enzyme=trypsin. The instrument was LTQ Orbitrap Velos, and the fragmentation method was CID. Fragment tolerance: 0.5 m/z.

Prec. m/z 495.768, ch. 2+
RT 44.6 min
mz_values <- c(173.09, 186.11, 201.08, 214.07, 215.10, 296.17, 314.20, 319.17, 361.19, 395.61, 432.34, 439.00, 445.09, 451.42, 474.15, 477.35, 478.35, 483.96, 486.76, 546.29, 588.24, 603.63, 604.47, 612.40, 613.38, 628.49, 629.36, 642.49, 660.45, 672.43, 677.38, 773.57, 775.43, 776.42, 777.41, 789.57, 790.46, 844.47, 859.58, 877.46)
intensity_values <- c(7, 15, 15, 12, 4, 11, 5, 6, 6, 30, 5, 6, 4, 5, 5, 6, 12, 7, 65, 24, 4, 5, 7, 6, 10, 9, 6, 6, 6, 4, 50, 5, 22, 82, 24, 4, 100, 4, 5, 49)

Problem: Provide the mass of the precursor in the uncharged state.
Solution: Take the m/z, subtract 1.00728, multiply what remains by 2, and you get 989.521 Da.

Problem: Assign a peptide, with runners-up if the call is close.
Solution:
1. ISLMNIGDK (prob. 99%)

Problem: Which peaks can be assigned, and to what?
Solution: 173.09 a2; 201.08 b2; 296.17 b3-H2O; 314.20 b3; 319.17 y3; 395.61 y7++; 432.34 y4; 486.76 parent-H2O++; 546.29 y5; 672.43 b6; 677.38 y6; 790.46 y7; 844.47 b8; 859.58 y8-H2O; 877.46 y8

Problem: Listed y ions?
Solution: y3, y4, y5, y6, y7 and y8.

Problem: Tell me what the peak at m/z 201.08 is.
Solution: Ion b2 is the peak at m/z 201.08: the first 2 residues (IS), charge 1+.

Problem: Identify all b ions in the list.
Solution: b2, b3, b6 and b8.

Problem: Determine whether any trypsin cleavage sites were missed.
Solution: No.